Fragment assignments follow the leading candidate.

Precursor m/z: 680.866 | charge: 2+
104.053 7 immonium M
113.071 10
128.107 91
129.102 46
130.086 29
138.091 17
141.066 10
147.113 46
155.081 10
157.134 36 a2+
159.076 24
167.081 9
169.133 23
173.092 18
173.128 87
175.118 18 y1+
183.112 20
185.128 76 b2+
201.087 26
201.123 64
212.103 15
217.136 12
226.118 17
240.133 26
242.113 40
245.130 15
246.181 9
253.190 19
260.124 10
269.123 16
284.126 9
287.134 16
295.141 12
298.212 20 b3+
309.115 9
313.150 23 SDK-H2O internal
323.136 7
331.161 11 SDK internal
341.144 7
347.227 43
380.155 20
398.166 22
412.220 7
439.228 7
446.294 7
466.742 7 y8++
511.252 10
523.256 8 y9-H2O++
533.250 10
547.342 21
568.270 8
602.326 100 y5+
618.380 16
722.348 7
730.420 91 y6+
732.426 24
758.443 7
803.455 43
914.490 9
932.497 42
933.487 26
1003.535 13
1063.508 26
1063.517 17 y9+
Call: IAIMSDKPQTTR, near certain
Modifications: none | Formula: C57H101N17O19S | Calculated mass: 1359.7180 Da | Share of listed intensity explained: 27% | Cleavages seen: 6 of 11 | Order not shown by the fragments: I1-A2, S5-D6, P8-T11

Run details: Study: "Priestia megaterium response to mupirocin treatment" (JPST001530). Sample source (organism): Priestia megaterium NBRC 15308 = ATCC 14581. The study examines the expression of two isoleucyl-tRNA synthetase genes (ileS1, constitutive; ileS2, stress-induced and conferring mupirocin resistance) in Priestia megaterium. Cells were grown under control conditions and with mupirocin, and their proteomes were analysed. Conditions of this sample: strain: NBRC 15308 (ATCC 14581). The protease used was trypsin. Measured on Q Exactive.